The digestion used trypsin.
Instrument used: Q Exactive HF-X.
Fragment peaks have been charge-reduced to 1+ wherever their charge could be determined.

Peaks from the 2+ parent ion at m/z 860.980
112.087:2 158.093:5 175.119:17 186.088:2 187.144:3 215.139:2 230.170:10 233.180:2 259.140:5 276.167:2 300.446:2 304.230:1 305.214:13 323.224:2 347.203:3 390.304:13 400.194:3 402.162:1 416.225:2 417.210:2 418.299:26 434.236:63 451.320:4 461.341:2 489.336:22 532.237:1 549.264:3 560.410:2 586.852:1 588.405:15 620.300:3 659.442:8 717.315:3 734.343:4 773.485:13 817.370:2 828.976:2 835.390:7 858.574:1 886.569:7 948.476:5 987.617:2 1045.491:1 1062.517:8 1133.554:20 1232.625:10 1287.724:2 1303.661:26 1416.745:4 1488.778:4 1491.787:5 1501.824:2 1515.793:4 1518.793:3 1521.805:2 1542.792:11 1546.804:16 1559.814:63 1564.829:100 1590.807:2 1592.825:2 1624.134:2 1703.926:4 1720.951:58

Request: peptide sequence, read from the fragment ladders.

The precursor appears at m/z 860.980 with charge 2+; its neutral mass is 1719.945 Da.

Series: y; read from: C-terminus; start: water plus a proton (19.018):
y1 175.119: +156.101 = R
y2 276.167: +101.048 = T
y3 347.203: +71.036 = A
y4 434.236: +87.033 = S
y5 549.264: +115.028 = D
y6 620.300: +71.036 = A
y7 734.343: +114.043 = N
y8 835.390: +101.047 = T
y9 948.476: +113.086 = L/I
y10 1062.517: +114.041 = N
y11 1133.554: +71.037 = A
y12 1232.625: +99.071 = V
y13 1303.661: +71.036 = A
Taking the last y ion from MH+ leaves 417.29 = L/I with the terminal +304.21

b-ion ladder, read starting at the N-terminus, from a single proton (1.007):
b1 418.299: +417.292 = L/I with the terminal +304.21
b2 489.336: +71.037 = A
b3 588.405: +99.069 = V
b4 659.442: +71.037 = A
b5 773.485: +114.043 = N
b6 886.569: +113.084 = L/I
b7 987.617: +101.048 = T
b(n) 1287.724: +300.107 = perhaps H + Y, or N + W (order unknown)

The match is the peptide [+304.2071]-LAVANITNADSATR. Its calculated mass is 1719.944 Da. The ladders do not distinguish L from I.

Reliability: confident
Peak identities: 175.12 is y1, 276.17 is y2, 347.20 is y3, 434.24 is y4, 549.26 is y5, 620.30 is y6, 734.34 is y7, 835.39 is y8, 948.48 is y9, 1062.52 is y10, 1133.55 is y11, 1232.63 is y12, 1303.66 is y13, 418.30 is b1, 489.34 is b2, 588.41 is b3, 659.44 is b4, 773.49 is b5, 886.57 is b6, 987.62 is b7, 1287.72 is b10, 158.09 is y1-NH3, 259.14 is y2-NH3, 416.23 is y4-H2O, 417.21 is y4-NH3, 532.24 is y5-NH3, 717.32 is y7-NH3, 1045.49 is y10-NH3, 390.30 is a1, 461.34 is a2, 560.41 is a3, 858.57 is a6, 1720.95 is precursor, 186.09 is internal AN, 187.14 is internal IT-CO, 215.14 is internal IT, 402.16 is internal TNAD, 112.09 is imm. R-NH3, 305.21 is tag ion